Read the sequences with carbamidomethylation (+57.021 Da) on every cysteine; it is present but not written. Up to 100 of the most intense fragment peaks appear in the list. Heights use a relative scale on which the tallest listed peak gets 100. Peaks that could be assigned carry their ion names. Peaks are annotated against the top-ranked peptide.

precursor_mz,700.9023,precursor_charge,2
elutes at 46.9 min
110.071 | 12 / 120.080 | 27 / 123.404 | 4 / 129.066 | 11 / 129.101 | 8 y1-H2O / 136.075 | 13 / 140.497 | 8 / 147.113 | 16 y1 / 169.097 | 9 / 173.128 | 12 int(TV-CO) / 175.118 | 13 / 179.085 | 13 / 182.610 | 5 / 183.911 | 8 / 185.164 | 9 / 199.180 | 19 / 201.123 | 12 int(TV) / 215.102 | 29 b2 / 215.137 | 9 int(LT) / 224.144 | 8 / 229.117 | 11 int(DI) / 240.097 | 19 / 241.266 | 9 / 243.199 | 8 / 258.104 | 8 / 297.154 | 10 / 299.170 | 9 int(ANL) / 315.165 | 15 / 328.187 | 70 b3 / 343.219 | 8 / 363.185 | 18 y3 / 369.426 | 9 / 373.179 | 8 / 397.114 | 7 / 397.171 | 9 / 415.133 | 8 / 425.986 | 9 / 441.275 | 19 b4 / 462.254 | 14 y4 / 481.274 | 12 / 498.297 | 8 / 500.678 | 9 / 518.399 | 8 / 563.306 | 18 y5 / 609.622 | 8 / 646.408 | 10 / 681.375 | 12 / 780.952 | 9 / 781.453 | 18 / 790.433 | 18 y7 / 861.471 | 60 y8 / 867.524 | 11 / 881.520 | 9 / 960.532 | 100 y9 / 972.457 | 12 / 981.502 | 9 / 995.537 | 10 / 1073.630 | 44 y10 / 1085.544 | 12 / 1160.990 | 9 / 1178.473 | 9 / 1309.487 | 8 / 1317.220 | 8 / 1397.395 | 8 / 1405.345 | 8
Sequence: VDIIVANLTVTDK
Match confidence: near certain
Error: -1.6 ppm
Intensity explained: 49%
Cleavages seen: 9 of 12
Measured neutral mass: 1399.790 Da
Residues whose order the peaks leave open: V1-D2, N7-L8, T11-D12

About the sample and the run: Recorded for this sample: run type: standard. Fragmented using HCD. Source: synthetic peptides.